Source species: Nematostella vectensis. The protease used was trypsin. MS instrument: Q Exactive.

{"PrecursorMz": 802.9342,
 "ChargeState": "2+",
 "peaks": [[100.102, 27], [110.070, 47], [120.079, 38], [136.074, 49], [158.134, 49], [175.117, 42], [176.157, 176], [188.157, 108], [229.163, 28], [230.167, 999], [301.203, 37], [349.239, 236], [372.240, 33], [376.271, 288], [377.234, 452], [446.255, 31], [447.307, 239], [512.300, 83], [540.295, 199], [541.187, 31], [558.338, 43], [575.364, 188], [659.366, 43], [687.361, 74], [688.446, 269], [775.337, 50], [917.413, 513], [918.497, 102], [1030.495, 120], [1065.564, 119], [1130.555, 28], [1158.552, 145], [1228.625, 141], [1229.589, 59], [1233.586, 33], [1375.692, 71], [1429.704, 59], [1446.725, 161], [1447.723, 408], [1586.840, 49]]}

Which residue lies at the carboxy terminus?
K, lysine.

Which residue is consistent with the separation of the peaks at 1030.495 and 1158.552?
For a gap of 128.057, the match is glutamine (Q), with residue mass 128.059.

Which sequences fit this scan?
[TMT6plex]-FYFDDIQAK[TMT6plex]
Match confidence: 0.99

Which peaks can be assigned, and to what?
y1 376.271, y2 447.307, y3 575.364, y4 688.446, y6 918.497, y7 1065.564, y8 1228.625, b1 377.234, b2 540.295, b3 687.361, b5 917.413, b6 1030.495, b7 1158.552, b8 1229.589, y3-NH3 558.338, a1 349.239, a2 512.300, a3 659.366, a7 1130.555, int. YFDD 541.187, F immonium 120.079, Y immonium 136.074, tag ion 230.167